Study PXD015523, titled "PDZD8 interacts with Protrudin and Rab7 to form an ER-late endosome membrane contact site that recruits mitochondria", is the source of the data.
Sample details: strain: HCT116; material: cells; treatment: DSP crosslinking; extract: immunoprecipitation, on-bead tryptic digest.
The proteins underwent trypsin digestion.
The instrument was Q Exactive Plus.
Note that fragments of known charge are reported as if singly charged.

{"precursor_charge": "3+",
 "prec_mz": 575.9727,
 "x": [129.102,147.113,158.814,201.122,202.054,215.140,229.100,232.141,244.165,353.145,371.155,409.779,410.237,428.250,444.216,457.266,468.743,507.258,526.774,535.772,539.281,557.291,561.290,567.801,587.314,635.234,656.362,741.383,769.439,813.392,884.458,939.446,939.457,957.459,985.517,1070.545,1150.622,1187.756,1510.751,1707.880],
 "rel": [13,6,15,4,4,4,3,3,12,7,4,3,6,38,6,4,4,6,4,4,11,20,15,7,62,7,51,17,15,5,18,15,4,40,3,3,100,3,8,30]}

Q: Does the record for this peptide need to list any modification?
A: Modifications to report: none.

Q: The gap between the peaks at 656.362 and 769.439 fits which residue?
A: The gap is 113.077, which matches leucine or isoleucine (L/I), residue mass 113.084.

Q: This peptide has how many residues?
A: Residue count: 16.

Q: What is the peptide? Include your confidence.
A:
#1 TRLSEPGTDLVEPSPK: 99%

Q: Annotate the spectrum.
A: y1-H2O 129.102; y1 147.113; int. LS 201.122; y2 244.165; int. SEPG 371.155; y4-H2O 410.237; y4 428.250; b10-H2O(2+) 526.774; b10(2+) 535.772; y5-H2O 539.281; y5 557.291; y11-H2O(2+) 561.290; b5 587.314; y6 656.362; b7 741.383; y7 769.439; y8 884.458; b9-H2O 939.457; b9 957.459; y9 985.517; b10 1070.545

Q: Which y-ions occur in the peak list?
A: y1, y2, y4, y5, y6, y7, y8 and y9.

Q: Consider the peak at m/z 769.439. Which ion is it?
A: The ion y7 accounts for m/z 769.439: the last 7 residues (LVEPSPK), charge 1+.

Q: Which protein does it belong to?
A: PDZ domain-containing protein 8 (PDZD8, Q8NEN9), residues 954 to 969.

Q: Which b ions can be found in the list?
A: b5, b7, b9 and b10.